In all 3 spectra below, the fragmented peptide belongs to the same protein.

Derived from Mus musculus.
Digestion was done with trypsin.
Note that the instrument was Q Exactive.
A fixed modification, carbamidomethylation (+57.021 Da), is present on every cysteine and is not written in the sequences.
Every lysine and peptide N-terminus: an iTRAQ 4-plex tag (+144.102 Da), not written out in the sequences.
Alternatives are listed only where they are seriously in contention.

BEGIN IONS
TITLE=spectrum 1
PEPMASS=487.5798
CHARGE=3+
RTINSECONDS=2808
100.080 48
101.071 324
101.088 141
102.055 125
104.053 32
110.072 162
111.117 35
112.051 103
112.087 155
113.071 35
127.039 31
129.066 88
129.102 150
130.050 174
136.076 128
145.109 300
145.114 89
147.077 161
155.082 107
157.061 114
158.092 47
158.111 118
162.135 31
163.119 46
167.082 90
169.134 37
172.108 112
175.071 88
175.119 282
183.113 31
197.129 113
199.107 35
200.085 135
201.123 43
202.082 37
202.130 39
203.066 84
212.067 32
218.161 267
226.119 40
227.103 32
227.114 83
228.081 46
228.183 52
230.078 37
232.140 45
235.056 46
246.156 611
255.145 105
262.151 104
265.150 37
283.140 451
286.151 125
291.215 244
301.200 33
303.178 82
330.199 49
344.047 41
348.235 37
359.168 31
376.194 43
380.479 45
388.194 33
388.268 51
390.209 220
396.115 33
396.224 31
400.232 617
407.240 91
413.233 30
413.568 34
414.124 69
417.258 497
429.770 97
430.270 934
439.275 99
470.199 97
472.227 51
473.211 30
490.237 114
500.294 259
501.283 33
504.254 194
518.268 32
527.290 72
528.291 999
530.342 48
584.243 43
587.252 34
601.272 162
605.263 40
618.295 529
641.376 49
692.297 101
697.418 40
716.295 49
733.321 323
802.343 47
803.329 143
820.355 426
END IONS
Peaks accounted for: 528.291 b4, 400.232 b3, 246.156 b1, 618.295 y5, 283.140 int(PGQ), 820.355 y7, 101.071 immonium Q, 733.321 y6, 145.109 intact tag, 218.161 a1, 500.294 a4, 390.209 y3, 504.254 y4, 130.050 y1-NH3, 601.272 y5-NH3, 147.077 y1, 112.087 immonium R-NH3, 803.329 y7-NH3, 286.151 y2-NH3, 129.066 y1-H2O, 303.178 y2, 472.227 int(NNSR), 716.295 y6-NH3, 641.376 b5, 802.343 y7-H2O, 396.224 int(PGQL)
Match: TPGQLSDNNSRQ
Confidence in the match: near certain, 99%

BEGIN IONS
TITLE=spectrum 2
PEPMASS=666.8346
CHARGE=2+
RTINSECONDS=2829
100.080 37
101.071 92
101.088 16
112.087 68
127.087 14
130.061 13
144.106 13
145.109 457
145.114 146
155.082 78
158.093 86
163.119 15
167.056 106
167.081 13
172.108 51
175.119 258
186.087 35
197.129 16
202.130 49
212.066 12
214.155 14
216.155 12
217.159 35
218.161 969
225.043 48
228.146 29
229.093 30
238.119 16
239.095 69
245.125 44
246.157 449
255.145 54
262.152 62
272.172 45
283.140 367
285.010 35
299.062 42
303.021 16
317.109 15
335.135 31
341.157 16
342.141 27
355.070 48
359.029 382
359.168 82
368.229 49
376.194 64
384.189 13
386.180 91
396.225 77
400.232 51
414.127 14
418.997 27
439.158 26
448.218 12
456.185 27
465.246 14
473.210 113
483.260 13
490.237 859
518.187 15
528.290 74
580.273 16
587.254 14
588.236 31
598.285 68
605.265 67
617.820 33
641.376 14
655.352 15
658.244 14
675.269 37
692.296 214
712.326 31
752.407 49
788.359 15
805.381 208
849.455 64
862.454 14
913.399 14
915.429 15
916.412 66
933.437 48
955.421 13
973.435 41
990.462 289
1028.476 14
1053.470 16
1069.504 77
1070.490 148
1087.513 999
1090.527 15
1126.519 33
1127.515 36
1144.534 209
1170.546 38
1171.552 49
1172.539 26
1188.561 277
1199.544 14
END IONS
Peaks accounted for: 1087.513 y10, 218.161 a1, 490.237 y4, 145.109 intact tag, 246.157 b1, 283.140 int(PGQ), 990.462 y9, 175.119 y1, 692.296 y6, 805.381 y7, 1070.490 y10-NH3, 473.210 y4-NH3, 101.071 immonium Q, 158.093 y1-NH3, 359.168 y3-NH3, 155.082 int(PG), 396.225 int(PGQL), 1069.504 y10-H2O, 528.290 b4, 598.285 int(PGQLSD), 112.087 immonium R-NH3, 605.265 y5, 916.412 y8-NH3, 376.194 y3, 262.152 y2, 400.232 b3, 933.437 y8, 245.125 y2-NH3, 973.435 y9-NH3, 675.269 y6-NH3, 186.087 int(GQ), 588.236 y5-NH3, 229.093 int(NN), 915.429 y8-H2O, 317.109 int(SDN), 788.359 y7-NH3, 127.087 int(PG-CO), 587.254 y5-H2O, 641.376 b5, 483.260 int(PGQLS)
Match: TPGQLSDNNSR
Confidence in the match: near certain, 99%

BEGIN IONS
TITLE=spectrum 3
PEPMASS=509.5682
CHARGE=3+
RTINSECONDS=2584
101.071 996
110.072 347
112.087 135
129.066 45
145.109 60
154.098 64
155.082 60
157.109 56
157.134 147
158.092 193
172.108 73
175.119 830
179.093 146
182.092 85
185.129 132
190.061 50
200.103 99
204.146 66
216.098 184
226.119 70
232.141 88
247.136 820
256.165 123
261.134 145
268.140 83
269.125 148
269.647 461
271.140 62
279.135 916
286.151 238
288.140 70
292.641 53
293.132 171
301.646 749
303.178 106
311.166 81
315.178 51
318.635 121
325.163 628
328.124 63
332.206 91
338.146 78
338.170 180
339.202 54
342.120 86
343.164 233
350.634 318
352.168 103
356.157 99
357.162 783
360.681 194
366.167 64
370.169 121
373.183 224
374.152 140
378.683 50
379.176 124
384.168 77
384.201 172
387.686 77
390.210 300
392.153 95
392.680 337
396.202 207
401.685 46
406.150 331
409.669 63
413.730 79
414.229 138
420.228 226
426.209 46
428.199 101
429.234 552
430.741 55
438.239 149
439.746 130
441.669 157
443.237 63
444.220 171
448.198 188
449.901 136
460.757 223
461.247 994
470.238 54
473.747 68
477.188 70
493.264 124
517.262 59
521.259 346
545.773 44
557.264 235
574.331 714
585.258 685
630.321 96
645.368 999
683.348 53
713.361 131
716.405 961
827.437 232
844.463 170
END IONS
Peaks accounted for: 645.368 y6, 101.071 immonium Q, 461.247 y4, 716.405 y7, 175.119 y1, 357.162 b5-H3PO4++, 574.331 y5, 585.258 b4-H3PO4, 110.072 immonium H, 392.680 b6-H3PO4++, 406.150 b5++, 390.210 y3, 286.151 y2-NH3, 827.437 y8-NH3, 373.183 y3-NH3, 158.092 y1-NH3, 448.198 b3-H3PO4, 216.098 int(SQ), 293.132 b4-H3PO4++, 444.220 y4-NH3, 844.463 y8, 441.669 b6++, 157.134 int(AI-CO), 112.087 immonium R-NH3, 185.129 int(AI), 379.176 b2, 256.165 int(AAI), 303.178 y2, 428.199 b7-H3PO4++, 200.103 int(QA), 232.141 b1, 342.120 b4++, 413.730 y8-H2O++, 172.108 int(QA-CO), 477.188 b7++, 204.146 a1, 443.237 y4-H2O, 271.140 int(QAA), 145.109 intact tag, 157.109 y1-H2O, 315.178 b2-CH4SO
Match: SM[Oxidation]S[Phospho]HQAAIASQR
Confidence in the match: near certain, 98%

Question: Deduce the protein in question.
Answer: Vacuolar protein sorting-associated protein 26B (Vps26b, Q8C0E2).

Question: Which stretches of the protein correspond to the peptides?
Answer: SMSHQAAIASQR (302-313), TPGQLSDNNSR (325-335), TPGQLSDNNSRQ (325-336).

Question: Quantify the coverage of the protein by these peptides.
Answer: 24/336 residues (7%).